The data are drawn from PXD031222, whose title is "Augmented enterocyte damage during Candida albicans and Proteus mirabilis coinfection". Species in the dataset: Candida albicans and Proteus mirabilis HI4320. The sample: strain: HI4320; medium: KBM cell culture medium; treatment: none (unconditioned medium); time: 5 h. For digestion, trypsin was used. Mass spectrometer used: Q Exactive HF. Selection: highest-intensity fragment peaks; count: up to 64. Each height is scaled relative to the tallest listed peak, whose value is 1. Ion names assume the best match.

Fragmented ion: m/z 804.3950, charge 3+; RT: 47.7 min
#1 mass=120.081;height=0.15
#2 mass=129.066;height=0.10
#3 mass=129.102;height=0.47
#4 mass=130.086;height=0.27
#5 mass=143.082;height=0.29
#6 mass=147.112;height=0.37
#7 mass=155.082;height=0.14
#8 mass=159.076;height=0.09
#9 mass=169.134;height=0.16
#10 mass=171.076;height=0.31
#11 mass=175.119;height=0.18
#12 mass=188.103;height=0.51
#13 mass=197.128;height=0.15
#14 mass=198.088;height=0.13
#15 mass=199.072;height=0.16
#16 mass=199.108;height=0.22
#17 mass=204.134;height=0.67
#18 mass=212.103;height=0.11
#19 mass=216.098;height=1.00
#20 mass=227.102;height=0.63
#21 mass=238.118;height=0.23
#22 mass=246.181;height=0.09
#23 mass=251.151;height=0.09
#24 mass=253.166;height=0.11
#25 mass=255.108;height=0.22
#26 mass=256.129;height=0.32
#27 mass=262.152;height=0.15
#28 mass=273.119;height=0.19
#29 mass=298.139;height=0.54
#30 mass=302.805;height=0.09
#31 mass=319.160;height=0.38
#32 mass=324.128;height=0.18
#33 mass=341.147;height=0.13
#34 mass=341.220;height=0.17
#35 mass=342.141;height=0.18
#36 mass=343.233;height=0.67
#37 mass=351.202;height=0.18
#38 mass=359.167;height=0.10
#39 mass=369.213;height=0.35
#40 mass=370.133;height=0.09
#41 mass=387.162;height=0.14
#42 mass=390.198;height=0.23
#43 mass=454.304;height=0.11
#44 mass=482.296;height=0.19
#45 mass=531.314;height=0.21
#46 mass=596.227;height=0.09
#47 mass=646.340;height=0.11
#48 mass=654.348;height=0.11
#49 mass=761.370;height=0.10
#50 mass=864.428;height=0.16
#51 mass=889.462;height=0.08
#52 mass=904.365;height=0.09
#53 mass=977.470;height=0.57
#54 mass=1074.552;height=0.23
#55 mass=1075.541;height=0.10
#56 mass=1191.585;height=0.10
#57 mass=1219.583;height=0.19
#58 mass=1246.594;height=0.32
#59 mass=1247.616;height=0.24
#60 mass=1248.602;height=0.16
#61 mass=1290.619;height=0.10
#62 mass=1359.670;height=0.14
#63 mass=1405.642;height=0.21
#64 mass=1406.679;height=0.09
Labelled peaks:
| m/z | ion |
|---|---|
| 129.102 | y1-H2O |
| 130.086 | y1-NH3 |
| 147.112 | y1 |
| 188.103 | a2 |
| 198.088 | b2-H2O |
| 199.072 | b2-NH3 |
| 216.098 | b2 |
| 238.118 | PGT-H2O internal |
| 246.181 | y2 |
| 255.108 | b3-H2O |
| 256.129 | PGT internal |
| 273.119 | b3 |
| 298.139 | PEA internal |
| 341.147 | NPE internal |
| 343.233 | y3 |
| 359.167 | a4 |
| 369.213 | PGTL internal |
| 370.133 | b4-NH3 |
| 387.162 | b4 |
| 482.296 | PGTLI internal |
| 531.314 | y5 |
| 596.227 | b6-NH3 |
| 646.340 | y6 |
| 761.370 | y7 |
| 889.462 | y8 |
| 1246.594 | y12 |
| 1359.670 | y13 |
Plausible peptides:
1. NTGNPEAPGTLIGDGQKDDSTPVK - near certain
Modified residues: none
Share of listed intensity explained: 49%
From protein: Bifunctional aspartokinase/homoserine dehydrogenase (thrA, B1VJ39)
Residues: 284-307
Measured neutral mass: 2410.163 Da
Stretches of unproven order: N1-T2, P5-L11, G13-Q16, S20-T21